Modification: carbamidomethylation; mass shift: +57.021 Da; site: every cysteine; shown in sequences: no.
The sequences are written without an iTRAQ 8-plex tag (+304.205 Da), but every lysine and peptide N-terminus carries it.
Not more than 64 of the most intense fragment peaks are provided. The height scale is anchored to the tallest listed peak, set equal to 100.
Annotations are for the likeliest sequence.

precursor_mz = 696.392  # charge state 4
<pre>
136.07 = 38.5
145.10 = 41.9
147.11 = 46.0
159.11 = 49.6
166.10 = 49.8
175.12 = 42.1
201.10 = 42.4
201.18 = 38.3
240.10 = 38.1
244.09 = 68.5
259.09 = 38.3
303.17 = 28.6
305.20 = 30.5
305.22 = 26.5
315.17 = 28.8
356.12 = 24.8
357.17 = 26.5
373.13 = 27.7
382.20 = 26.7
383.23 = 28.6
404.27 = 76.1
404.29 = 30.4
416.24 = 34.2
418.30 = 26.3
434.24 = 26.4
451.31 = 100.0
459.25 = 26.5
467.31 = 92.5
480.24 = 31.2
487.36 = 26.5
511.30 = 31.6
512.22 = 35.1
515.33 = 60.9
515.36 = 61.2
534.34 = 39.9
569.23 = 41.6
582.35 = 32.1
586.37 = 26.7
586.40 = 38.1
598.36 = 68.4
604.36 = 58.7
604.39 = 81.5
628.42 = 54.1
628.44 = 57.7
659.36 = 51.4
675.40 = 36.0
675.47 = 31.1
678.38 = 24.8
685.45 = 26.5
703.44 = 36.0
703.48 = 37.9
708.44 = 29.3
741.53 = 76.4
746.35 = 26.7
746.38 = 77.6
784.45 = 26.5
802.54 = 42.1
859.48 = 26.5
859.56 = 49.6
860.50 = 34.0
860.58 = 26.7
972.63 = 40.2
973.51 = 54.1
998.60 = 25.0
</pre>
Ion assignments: 451.31 y1+, 604.39 b3+, 598.36 y2+, 859.56 b6+, 802.54 b5+, 972.63 b7+, 586.40 b3-H2O+, 685.45 b4-H2O+, 784.45 y4+
Interpretation: VLSVVGLLQDEVDPMVSVM(+15.99)K (confidence 0.90)
Theoretical neutral mass: 2781.5481 Da; Neutral mass: 2781.539 Da

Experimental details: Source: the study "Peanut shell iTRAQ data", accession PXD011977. Origin (species): Arachis hypogaea. Sample conditions: run type: fraction series; material: shell; extract: high-pH reversed-phase peptide fraction; itraq channels: mixed treatment conditions. For digestion, trypsin was used. The mass spectrometer used for acquisition was TripleTOF 5600.